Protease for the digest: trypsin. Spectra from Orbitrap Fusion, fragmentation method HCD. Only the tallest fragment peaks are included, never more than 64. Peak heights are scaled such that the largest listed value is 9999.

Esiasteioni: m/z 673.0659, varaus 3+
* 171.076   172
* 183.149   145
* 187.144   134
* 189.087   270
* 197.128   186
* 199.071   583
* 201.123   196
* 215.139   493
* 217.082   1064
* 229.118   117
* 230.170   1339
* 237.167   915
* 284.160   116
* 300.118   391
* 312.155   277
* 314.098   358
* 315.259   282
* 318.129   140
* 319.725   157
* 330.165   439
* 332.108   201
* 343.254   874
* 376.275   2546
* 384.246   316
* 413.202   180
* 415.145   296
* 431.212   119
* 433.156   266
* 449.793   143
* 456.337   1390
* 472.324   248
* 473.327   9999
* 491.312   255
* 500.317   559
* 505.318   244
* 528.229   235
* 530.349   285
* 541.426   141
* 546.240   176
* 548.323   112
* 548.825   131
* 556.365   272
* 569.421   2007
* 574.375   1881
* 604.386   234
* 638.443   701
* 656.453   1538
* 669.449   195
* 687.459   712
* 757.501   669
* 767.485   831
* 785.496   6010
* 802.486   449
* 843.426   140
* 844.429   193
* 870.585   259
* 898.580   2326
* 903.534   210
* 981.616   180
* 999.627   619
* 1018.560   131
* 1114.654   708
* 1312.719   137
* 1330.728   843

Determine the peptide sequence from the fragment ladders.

The neutral mass of the precursor (m/z 673.0659, 3+) is 2016.176 Da.

The y series goes from the C-terminus, and its starting value is water plus a proton (19.018):
y1 376.275: +357.257 = K(+229.16)
y2 473.327: +97.052 = P
y3 574.375: +101.048 = T
y4 687.459: +113.084 = L/I
y5 802.486: +115.027 = D
y6 903.534: +101.048 = T
y7 1018.560: +115.026 = D
Last y ion to whole peptide (MH+): 998.62 = an unread stretch

Beginning at a proton (1.007), read the b ions from the N-terminus:
b1 343.254: +342.247 = L/I with the terminal +229.16
b2 456.337: +113.083 = L/I
b3 569.421: +113.084 = L/I
b4 656.453: +87.032 = S
b5 785.496: +129.043 = E
b6 898.580: +113.084 = L/I
b7 999.627: +101.047 = T
b8 1114.654: +115.027 = D
b10 1330.728: +216.074 = possibly C + L/I, or D + T, or E + S

Match: [TMT6plex]-ILLSELTDTDLTPK[TMT6plex], calculated mass 2016.176 Da. These steps cannot tell L from I.

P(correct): 0.99
Peak assignments:
internal LT-CO 187.144
internal SE-CO 189.087
internal LT-H2O 197.128
internal SE-H2O 199.071
internal LS 201.123
internal LT 215.139
internal SE 217.082
internal DL 229.118
intact tag 230.170
y2++ 237.167
internal TDT-H2O 300.118
internal LSE-H2O 312.155
internal DTD-H2O 314.098
a1 315.259
internal TDT 318.129
internal LSE 330.165
internal DTD 332.108
b1 343.254
y1 376.275
internal SELT 431.212
internal TDTD 433.156
b2 456.337
y2 473.327
a3 541.426
y3-H2O 556.365
b3 569.421
y3 574.375
b4-H2O 638.443
b4 656.453
y4-H2O 669.449
y4 687.459
a5 757.501
b5-H2O 767.485
b5 785.496
y5 802.486
a6 870.585
b6 898.580
y6 903.534
b7-H2O 981.616
b7 999.627
y7 1018.560
b8 1114.654
b10-H2O 1312.719
b10 1330.728